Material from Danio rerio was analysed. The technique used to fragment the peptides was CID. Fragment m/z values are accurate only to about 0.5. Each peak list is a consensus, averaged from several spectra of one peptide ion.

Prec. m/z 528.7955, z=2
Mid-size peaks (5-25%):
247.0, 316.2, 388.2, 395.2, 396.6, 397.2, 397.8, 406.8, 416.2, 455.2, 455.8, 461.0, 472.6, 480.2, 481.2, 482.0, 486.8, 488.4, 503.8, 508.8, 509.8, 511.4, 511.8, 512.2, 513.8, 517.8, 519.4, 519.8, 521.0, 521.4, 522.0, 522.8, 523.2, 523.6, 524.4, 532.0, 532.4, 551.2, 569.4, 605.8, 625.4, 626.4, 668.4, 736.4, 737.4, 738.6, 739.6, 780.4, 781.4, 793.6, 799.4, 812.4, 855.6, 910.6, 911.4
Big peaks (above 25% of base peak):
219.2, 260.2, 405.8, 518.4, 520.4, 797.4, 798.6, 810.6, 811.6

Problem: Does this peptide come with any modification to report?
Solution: Negative.

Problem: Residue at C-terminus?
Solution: Lysine (K).

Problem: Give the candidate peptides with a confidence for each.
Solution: FVANHVELK
Certainty: high

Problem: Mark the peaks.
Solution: a2 at 219.2, y2 at 260.2, y7^2+ at 405.8, y4 at 488.4, precursor-18^2+ at 519.8, b5 at 569.4, y5 at 625.4, b6 at 668.4, y6 at 739.6, b7-17 at 780.4, b7-17 iso1 at 781.4, b7 at 797.4, b7 iso1 at 798.6, y7 at 810.6, y7 iso1 at 811.6, b8 at 910.6, b8 iso1 at 911.4

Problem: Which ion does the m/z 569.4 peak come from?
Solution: The ion observed at m/z 569.4 is b5. It represents the first 5 residues (FVANH), charge 1+.